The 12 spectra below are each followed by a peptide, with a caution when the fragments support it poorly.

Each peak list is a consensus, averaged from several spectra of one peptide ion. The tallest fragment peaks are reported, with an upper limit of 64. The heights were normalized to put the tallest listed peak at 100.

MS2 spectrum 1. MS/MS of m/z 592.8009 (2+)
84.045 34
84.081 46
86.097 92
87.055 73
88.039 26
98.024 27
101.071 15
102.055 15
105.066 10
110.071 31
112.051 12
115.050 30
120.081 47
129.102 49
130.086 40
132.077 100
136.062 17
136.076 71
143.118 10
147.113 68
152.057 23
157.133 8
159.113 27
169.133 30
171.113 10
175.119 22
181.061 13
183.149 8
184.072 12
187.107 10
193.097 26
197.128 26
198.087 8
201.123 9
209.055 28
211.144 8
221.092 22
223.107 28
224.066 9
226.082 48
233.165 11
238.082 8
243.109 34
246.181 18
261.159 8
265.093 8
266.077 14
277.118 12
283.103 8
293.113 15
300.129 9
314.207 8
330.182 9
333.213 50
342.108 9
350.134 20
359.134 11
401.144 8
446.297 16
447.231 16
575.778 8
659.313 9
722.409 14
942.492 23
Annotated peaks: E-H2O immonium = 84.045; K-NH3 immonium = 84.081; L/I immonium = 86.097; a1 = 87.055; Q immonium = 101.071; E immonium = 102.055; F immonium = 120.081; y1-H2O = 129.102; y1-NH3 = 130.086; Y immonium = 136.076; y1 = 147.113; int(SV-CO) = 159.113; int(SV) = 187.107; int(GY-CO) = 193.097; int(IS) = 201.123; int(GY) = 221.092; b2-NH3 = 226.082; int(FI-CO) = 233.165; b2 = 243.109; y2 = 246.181; int(FI) = 261.159; int(EF) = 277.118; b3-NH3 = 283.103; int(YE) = 293.113; b3 = 300.129; y3 = 333.213; int(GYE) = 350.134; y4 = 446.297; y6 = 722.409; y8 = 942.492
Best hit: NQGYEFISVK, high, 99%
Modifications: none

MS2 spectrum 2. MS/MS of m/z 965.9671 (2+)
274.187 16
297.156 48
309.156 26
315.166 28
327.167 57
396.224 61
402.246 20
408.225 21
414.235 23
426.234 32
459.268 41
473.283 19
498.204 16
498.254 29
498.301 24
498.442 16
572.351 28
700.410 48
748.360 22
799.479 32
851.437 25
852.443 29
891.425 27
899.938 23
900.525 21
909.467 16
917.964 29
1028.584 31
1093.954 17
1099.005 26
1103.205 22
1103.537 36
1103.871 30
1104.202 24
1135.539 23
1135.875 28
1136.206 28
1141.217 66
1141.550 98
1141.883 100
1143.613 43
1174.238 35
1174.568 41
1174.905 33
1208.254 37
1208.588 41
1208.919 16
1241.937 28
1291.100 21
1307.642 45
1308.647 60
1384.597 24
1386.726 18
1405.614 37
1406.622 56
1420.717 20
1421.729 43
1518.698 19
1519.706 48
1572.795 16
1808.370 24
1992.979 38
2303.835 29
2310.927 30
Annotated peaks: y2 = 274.187; b3-H2O = 297.156; b3 = 315.166; b4-H2O = 396.224; y3 = 402.246; b4 = 414.235; y4 = 473.283; y7 = 851.437; y16-H2O++ = 899.938
Best hit: NVTVIS(+79.97)ESGINTYAQVR, medium, 65% / NVTVISES(+79.97)GINTYAQVR, very low, 20%
Taxon: Escherichia coli

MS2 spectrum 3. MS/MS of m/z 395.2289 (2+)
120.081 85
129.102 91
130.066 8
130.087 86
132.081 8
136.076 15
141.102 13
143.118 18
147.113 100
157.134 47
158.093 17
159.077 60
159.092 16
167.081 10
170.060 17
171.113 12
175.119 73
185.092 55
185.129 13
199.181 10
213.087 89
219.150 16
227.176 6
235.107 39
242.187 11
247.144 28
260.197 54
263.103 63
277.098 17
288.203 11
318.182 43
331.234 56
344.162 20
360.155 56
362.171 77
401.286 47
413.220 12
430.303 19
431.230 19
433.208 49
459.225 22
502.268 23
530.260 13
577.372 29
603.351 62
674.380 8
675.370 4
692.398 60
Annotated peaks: F immonium = 120.081; y1-H2O = 129.102; y1-NH3 = 130.087; int(VA-CO) = 143.118; y1 = 147.113; int(AL-CO) = 157.134; int(VA) = 171.113; a2 = 185.092; int(AL) = 185.129; b2 = 213.087; int(FV-CO) = 219.150; int(DF-CO) = 235.107; y2-H2O = 242.187; int(FV) = 247.144; y2 = 260.197; int(DF) = 263.103; int(FVA) = 318.182; y3 = 331.234; b3 = 360.155; int(DFV) = 362.171; y4 = 430.303; a4 = 431.230; int(DFVA) = 433.208; b4 = 459.225; a5 = 502.268; b5 = 530.260; y5 = 577.372; y6-NH3 = 675.370; y6 = 692.398
Best hit: PDFVALK, high, 99%
Modifications: none
Taxon: Escherichia coli

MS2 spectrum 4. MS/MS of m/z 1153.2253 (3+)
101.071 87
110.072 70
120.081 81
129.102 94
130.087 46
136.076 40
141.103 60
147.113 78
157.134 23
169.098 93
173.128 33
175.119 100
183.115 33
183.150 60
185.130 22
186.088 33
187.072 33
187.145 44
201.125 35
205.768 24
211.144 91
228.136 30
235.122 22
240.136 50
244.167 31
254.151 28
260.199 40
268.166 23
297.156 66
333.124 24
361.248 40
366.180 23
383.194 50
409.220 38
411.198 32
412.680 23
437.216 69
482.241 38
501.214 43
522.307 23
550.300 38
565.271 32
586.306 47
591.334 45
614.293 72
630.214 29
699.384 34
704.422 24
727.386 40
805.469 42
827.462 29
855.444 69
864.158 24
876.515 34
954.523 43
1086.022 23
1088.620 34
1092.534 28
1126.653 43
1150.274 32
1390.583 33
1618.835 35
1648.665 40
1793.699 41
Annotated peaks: Q immonium = 101.071; H immonium = 110.072; F immonium = 120.081; y1-H2O = 129.102; y1-NH3 = 130.087; a2 = 141.103; y1 = 147.113; int(LA-CO) = 157.134; b2 = 169.098; int(LA) = 185.130; int(AGG) = 186.088; int(N(+0.98)A) = 187.072; int(QV) = 228.136; b3 = 240.136; y2 = 260.199; b4 = 297.156; int(AGGM(+15.99)) = 333.124; y3 = 361.248; int(DHL) = 366.180; b6-CH4SO = 437.216; b6 = 501.214; b7-CH4SO = 550.300; a7 = 586.306; y5 = 591.334; b7 = 614.293; a8 = 699.384; y6 = 704.422; b8 = 727.386; y7 = 805.469; b9 = 855.444; y8 = 876.515; b10 = 954.523; y19-H2O++ = 1086.022; y10 = 1126.653
Best hit: PAAGGM(+15.99)LLQVM(+15.99)PAQN(+0.98)AQQDDFDHLATLTETIK, high, 98%
Modifications: oxidation on M6, oxidation on M11 and deamidation on N15
Taxon: Escherichia coli

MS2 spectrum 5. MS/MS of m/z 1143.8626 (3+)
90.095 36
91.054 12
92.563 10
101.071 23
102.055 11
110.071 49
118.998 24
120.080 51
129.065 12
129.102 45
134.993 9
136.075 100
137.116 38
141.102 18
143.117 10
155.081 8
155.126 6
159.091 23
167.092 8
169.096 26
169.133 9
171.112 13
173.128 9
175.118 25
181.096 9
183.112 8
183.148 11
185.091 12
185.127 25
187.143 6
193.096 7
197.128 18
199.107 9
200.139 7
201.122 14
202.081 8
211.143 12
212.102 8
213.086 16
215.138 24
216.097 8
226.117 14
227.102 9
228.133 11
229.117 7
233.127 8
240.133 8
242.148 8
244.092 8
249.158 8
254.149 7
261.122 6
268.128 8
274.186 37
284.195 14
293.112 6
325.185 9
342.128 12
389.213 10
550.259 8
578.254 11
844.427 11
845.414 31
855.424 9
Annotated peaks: Q immonium = 101.071; E immonium = 102.055; H immonium = 110.071; F immonium = 120.080; Y immonium = 136.075; y1 = 175.118; a2 = 185.091; b2 = 213.086; y2 = 274.186; b3 = 342.128; y3 = 389.213; a5 = 550.259; b5 = 578.254; y7 = 845.414
Best hit: PDEVHVDPYLCTYYYEINNQKPPFN(+0.98)DVR, medium, 70% / PDEVHVDPYLCTYYYEINN(+0.98)QKPPFNDVR, very low, 10% / PDEVHVDPYLCTYYYEIN(+0.98)NQKPPFNDVR, very low, 10%
Taxon: Escherichia coli

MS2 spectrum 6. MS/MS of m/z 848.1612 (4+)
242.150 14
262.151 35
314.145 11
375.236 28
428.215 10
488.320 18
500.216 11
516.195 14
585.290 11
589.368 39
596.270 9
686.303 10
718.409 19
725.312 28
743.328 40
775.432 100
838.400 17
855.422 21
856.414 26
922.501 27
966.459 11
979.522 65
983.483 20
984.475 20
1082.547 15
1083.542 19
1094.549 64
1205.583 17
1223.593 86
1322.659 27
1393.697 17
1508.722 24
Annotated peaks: int(IQ) = 242.150; y2 = 262.151; y3 = 375.236; int(QGEL) = 428.215; y4 = 488.320; y5 = 589.368; b6-H2O = 596.270; y6 = 718.409; b7-H2O = 725.312; b7 = 743.328; y7 = 775.432; b8-H2O = 838.400; b8 = 856.414; y8 = 922.501; b9-H2O = 966.459; y9 = 979.522; b10 = 1083.542; y10 = 1094.549; y11-H2O = 1205.583; y11 = 1223.593; y12 = 1322.659; y13 = 1393.697; y14 = 1508.722
Best hit: N(+0.98)AQGELEIQVGDEVDVALDAVEDGFGETLLSR, high, 98%
Modifications: deamidation on N1
Taxon: Escherichia coli

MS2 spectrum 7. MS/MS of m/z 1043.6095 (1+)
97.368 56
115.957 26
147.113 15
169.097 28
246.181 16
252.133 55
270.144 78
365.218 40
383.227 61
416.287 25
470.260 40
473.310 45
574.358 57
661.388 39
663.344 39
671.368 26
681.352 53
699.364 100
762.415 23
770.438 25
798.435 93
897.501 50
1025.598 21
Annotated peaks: y1 = 147.113; b2 = 169.097; y2 = 246.181; b3 = 270.144; b4 = 383.227; y4 = 416.287; b5 = 470.260; y5 = 473.310; y6 = 574.358; y7 = 661.388; a8 = 671.368; b8-H2O = 681.352; b8 = 699.364; a9 = 770.438; b9 = 798.435; b10 = 897.501; p-H2O = 1025.598
Best hit: PATLSTGAVVK, high, 99%
Modifications: none
Taxon: Escherichia coli

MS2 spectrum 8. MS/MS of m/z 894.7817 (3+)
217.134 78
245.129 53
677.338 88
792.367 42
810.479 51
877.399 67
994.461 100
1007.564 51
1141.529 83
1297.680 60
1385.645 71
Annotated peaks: int(PF-CO) = 217.134; int(PF) = 245.129; y6 = 677.338; y7 = 792.367; b7 = 810.479; y9 = 994.461; b10-H2O = 1007.564; y10 = 1141.529; b13 = 1297.680; y12 = 1385.645
Best hit: NN(+0.98)RVVILSAGTGNPFFTTDSAAC(+57.02)LR, low, 50% / N(+0.98)NRVVILSAGTGNPFFTTDSAAC(+57.02)LR, very low, 30% / NNRVVILSAGTGN(+0.98)PFFTTDSAAC(+57.02)LR, very low, 5%
Taxon: Escherichia coli

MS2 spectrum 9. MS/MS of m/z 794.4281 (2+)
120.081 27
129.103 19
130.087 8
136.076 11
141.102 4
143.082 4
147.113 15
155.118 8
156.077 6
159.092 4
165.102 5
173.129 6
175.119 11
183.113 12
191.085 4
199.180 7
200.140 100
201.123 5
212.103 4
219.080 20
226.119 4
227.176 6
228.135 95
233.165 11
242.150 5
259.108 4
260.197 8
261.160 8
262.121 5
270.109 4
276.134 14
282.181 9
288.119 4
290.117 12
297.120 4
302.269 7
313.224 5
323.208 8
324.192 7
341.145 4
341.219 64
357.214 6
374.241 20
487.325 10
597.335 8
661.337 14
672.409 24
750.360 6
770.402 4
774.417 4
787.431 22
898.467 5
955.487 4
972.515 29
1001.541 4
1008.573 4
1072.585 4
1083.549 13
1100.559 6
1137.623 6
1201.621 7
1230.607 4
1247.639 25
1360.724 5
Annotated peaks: F immonium = 120.081; y1-H2O = 129.103; y1-NH3 = 130.087; y1 = 147.113; int(LI-CO) = 199.180; a2 = 200.140; int(LI) = 227.176; b2 = 228.135; int(IF-CO) = 233.165; int(QI) = 242.150; y2 = 260.197; int(IF) = 261.160; int(FQ) = 276.134; a3 = 313.224; b3-H2O = 323.208; b3-NH3 = 324.192; b3 = 341.219; y3-NH3 = 357.214; y3 = 374.241; y4 = 487.325; y6 = 672.409; y7-NH3 = 770.402; y7 = 787.431; y9 = 972.515; y11-NH3 = 1230.607; y11 = 1247.639; y12 = 1360.724
Best hit: NLIFQGQN(+0.98)GQINLK, high, 98%
Modifications: deamidation on N8

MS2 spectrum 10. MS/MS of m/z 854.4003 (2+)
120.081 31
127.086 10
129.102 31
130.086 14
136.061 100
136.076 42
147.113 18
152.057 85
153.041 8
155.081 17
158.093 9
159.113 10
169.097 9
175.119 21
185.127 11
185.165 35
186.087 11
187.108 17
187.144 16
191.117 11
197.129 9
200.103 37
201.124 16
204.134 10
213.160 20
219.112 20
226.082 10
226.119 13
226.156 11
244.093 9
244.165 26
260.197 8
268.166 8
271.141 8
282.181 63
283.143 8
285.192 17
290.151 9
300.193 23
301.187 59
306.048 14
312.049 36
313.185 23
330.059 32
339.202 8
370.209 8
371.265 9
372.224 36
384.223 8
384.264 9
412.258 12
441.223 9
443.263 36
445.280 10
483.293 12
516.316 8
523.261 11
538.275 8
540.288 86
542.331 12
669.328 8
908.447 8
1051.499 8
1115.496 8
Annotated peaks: y1-H2O = 129.102; y1-NH3 = 130.086; Y immonium = 136.076; y1 = 147.113; y2 = 260.197; y4 = 445.280; y5 = 516.316
Best hit: NN(+0.98)GASGADINNYAGQIK, low, 50% / N(+0.98)NGASGADINNYAGQIK, very low, 15% / NNGASGADINN(+0.98)YAGQIK, very low, 15% / NNGASGADIN(+0.98)NYAGQIK, very low, 10%
Taxon: Escherichia coli

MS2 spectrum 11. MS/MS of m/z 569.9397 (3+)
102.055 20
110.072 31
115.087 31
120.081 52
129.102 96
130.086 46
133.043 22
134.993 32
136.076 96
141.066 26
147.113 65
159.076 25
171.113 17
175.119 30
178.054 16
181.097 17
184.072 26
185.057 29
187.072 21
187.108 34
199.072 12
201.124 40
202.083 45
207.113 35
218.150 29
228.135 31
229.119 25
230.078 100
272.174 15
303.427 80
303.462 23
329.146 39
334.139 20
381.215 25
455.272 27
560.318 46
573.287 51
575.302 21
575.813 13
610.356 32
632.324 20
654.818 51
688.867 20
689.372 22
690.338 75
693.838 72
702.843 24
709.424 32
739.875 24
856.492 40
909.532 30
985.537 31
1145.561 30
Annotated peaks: E immonium = 102.055; F immonium = 120.081; y1-H2O = 129.102; y1-NH3 = 130.086; C(cam) immonium = 133.043; Y immonium = 136.076; y1 = 147.113; int(VA) = 171.113; y2-NH3 = 201.124; a2 = 202.083; y2 = 218.150; b2 = 230.078; b3 = 329.146; y3 = 381.215; y9++ = 573.287; y5 = 610.356; y10++ = 654.818; y11++ = 690.338; y6 = 709.424; y12++ = 739.875; y7 = 856.492; y8 = 985.537; y9 = 1145.561
Best hit: NDVAYC(+57.02)EFVTKYAK, high, 99%
Modifications: carbamidomethylation on C6

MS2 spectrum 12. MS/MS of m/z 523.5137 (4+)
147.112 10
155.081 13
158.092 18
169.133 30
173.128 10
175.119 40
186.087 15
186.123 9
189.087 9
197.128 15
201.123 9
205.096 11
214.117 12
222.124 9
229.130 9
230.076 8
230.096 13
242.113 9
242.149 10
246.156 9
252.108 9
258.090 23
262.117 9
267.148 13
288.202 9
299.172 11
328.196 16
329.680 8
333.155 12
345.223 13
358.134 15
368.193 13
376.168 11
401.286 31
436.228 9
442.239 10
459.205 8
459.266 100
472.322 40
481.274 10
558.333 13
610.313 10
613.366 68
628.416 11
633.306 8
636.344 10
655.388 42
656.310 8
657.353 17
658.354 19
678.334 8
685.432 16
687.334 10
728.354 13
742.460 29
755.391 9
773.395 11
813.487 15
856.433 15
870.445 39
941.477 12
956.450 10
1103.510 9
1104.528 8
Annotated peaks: y1-NH3 = 158.092; y1 = 175.119; y2-NH3 = 229.130; b2 = 230.076; y2 = 246.156; y6++ = 328.196; y3 = 345.223; b3 = 358.134; int(PMF) = 376.168; y4-NH3 = 442.239; y4 = 459.266; int(PVNVA) = 481.274; y5 = 558.333; y6 = 655.388; b6 = 728.354; b8 = 956.450; b9 = 1103.510; b9 M+1 = 1104.528
Best hit: NDQLKEPMFFGQ(+0.98)PVNVAR, fairly high, 85% / N(+0.98)DQLKEPMFFGQPVNVAR, very low, 15%
Modifications: deamidation on Q12
Taxon: Escherichia coli

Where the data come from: Sample origin: Escherichia coli. The data were collected using HCD fragmentation.